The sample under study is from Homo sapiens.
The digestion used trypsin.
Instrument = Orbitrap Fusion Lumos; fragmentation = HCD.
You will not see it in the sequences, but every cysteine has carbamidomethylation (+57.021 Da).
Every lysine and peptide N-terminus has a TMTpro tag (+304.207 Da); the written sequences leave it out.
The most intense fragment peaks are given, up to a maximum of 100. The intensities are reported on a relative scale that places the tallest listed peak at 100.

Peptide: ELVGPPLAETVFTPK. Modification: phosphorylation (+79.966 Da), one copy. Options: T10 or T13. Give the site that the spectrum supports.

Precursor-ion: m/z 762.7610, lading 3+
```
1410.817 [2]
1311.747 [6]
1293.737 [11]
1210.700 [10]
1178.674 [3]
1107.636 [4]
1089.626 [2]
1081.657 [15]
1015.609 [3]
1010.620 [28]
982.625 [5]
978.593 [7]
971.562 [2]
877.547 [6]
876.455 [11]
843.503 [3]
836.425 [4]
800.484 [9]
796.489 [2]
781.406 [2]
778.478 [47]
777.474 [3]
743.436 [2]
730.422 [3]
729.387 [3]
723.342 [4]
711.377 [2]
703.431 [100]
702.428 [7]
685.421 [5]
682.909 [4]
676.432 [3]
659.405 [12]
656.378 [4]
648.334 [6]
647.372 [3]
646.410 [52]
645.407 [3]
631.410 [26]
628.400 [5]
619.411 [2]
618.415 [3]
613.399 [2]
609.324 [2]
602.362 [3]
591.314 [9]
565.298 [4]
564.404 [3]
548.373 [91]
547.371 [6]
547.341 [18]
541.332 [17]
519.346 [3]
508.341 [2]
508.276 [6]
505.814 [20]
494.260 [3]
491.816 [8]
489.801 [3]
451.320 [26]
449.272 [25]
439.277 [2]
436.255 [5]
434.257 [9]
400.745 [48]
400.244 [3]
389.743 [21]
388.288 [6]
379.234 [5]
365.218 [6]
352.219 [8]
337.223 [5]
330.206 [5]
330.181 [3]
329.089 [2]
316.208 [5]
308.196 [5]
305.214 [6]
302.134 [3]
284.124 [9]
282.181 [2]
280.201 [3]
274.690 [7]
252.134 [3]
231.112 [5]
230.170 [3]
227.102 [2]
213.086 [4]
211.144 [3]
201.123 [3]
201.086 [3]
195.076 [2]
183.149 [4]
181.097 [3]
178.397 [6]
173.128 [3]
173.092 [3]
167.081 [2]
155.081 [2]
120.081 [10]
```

Judged by y3 at 729.387, y4 at 876.455 and b10 at 1311.747, the fit is to T13 and not to T10. Answer: T13 (ELVGPPLAETVFT[Phospho]PK).

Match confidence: 0.99
Peak assignments: F immonium at 120.081 | internal GP at 155.081 | internal AE-CO at 173.092 | internal TV-CO at 173.128 | internal PL-CO at 183.149 | internal AE at 201.086 | internal TV at 201.123 | internal PL at 211.144 | internal GPP at 252.134 | y2++ at 274.690 | internal PLA at 282.181 | internal AET-H2O at 284.124 | internal AET at 302.134 | cleaved tag at 305.214 | internal PPL at 308.196 | y3-H3PO4++ at 316.208 | internal FT[Phospho] at 329.089 | internal GPPL at 365.218 | internal PPLA at 379.234 | y4-H3PO4++ at 389.743 | b1 at 434.257 | y5-H3PO4++ at 439.277 | y1 at 451.320 | y6-H3PO4++ at 489.801 | internal PPLAE at 508.276 | a2 at 519.346 | b2 at 547.341 | y2 at 548.373 | internal PPLAET at 609.324 | a3 at 618.415 | b3-H2O at 628.400 | y3-H3PO4 at 631.410 | b3 at 646.410 | b4-H2O at 685.421 | b4 at 703.431 | y3-H2O at 711.377 | y3 at 729.387 | y11-H3PO4++ at 743.436 | y4-H3PO4 at 778.478 | b5 at 800.484 | y4 at 876.455 | y5-H3PO4 at 877.547 | y6-H3PO4 at 978.593 | a7 at 982.625 | b7 at 1010.620 | b8 at 1081.657 | y7-H3PO4 at 1107.636 | y8-H3PO4 at 1178.674 | b9 at 1210.700 | b10-H2O at 1293.737 | b10 at 1311.747 | b11 at 1410.817